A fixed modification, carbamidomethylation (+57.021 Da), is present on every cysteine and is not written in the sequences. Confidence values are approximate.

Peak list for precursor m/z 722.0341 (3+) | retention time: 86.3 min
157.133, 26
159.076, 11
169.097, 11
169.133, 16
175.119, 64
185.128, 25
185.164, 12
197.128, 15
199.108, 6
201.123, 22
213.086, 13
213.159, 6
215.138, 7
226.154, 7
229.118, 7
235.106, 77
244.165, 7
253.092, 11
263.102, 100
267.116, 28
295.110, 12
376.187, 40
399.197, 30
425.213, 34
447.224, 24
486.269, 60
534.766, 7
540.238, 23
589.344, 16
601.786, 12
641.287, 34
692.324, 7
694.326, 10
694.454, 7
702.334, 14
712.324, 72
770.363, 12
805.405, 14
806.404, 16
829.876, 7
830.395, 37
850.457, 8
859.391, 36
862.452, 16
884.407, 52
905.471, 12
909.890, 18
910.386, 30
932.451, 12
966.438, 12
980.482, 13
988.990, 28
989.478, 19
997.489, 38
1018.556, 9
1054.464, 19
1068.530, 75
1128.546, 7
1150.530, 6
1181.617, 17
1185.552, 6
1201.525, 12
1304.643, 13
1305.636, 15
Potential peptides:
1) HPAGLILCVGGTGTGATDPVDR (confidence 90%)
Modified residues: only the fixed ones
Molecular formula: C91H150N28O31S
Bonds covered: 7 of 21
Residues the ladder does not order: H1-I6, L7-C8, V9-G10, G11-T14, G15-A16, T17-D18, P19-D21
Explained peaks: 175.119 [y_1], 486.269 [y_4], 702.334 [y_6], 830.395 [y_8], 589.344 [b_6], 862.452 [b_8], 1018.556 [b_10], 1128.546 [y_12-18], 1185.552 [y_13-18]

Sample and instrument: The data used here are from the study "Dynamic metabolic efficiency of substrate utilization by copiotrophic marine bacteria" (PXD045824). Species listed for the study: Alteromonas macleodii and Ruegeria pomeroyi DSS-3. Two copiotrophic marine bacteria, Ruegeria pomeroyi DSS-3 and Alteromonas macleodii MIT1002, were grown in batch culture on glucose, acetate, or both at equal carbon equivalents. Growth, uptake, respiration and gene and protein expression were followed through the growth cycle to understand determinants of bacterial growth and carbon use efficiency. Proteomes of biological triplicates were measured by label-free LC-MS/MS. Enzyme: trypsin. The data come from Orbitrap Fusion.